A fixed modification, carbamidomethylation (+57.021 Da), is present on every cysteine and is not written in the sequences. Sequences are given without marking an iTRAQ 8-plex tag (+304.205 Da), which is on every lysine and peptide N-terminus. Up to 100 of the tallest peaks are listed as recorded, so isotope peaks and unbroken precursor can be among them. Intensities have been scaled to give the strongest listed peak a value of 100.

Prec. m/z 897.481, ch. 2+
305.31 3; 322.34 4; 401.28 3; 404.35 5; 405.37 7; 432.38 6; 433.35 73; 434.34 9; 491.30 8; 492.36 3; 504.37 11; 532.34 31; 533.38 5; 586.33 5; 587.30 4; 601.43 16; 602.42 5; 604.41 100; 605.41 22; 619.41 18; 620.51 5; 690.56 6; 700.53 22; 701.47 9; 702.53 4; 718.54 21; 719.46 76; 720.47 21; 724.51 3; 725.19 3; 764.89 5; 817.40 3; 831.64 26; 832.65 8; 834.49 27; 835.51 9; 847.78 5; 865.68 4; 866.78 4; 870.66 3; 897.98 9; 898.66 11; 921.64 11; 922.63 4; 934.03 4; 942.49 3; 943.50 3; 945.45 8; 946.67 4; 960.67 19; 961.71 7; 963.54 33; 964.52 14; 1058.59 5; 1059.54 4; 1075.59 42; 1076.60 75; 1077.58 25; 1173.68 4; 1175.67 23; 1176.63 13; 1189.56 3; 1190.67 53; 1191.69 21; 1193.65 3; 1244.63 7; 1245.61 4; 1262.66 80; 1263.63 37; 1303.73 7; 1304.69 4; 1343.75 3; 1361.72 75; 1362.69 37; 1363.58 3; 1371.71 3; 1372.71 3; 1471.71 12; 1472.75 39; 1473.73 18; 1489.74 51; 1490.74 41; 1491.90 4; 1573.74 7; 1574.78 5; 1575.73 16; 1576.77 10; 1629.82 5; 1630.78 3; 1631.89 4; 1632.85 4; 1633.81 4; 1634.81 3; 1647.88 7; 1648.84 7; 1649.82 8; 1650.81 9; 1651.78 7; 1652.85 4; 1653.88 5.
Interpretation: QVSVLEDDLSQTR, 99%
Mods: only the fixed ones
Theoretical neutral mass: 1792.9474 Da
Intensity explained: 73%
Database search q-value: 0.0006
Protein: Nuclear distribution protein nudE-like 1 (Ndel1, Q78PB6)
Observed mass: 1792.947 Da
Order taken from the database: Q11-R13
Annotated peaks:
m/z 404.35: y3
m/z 405.37: a1
m/z 433.35: b1
m/z 434.34: b1 13C
m/z 491.30: y4
m/z 492.36: y4 13C
m/z 504.37: a2
m/z 532.34: b2
m/z 533.38: b2 13C
m/z 586.33: y5-H2O
m/z 601.43: b3-H2O
m/z 604.41: y5
m/z 605.41: y5 13C
m/z 619.41: b3
m/z 620.51: b3 13C
m/z 690.56: a4
m/z 700.53: b4-H2O
m/z 718.54: b4
m/z 719.46: y6
m/z 720.47: y6 13C
m/z 817.40: y7-NH3
m/z 831.64: b5
m/z 832.65: b5 13C
m/z 834.49: y7
m/z 835.51: y7 13C
m/z 945.45: y8-H2O
m/z 960.67: b6
m/z 961.71: b6 13C
m/z 963.54: y8
m/z 964.52: y8 13C
m/z 1075.59: b7
m/z 1076.60: y9
m/z 1077.58: y9 13C
m/z 1173.68: b8-NH3
m/z 1175.67: y10
m/z 1176.63: y10 13C
m/z 1190.67: b8
m/z 1191.69: b8 13C
m/z 1244.63: y11-H2O
m/z 1262.66: y11
m/z 1263.63: y11 13C
m/z 1303.73: b9
m/z 1304.69: b9 13C
m/z 1343.75: y12-H2O
m/z 1361.72: y12
m/z 1362.69: y12 13C

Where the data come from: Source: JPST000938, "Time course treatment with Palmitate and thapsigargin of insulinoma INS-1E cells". Sample: Rattus rattus. Sample conditions: material: INS-1E insulinoma cells; strain: INS-1E. The protein sample was treated with trypsin for digestion. The peptide ions were fragmented by CID; the mass spectrometer was LTQ Orbitrap Velos. Fragment m/z values are accurate only to about 0.5.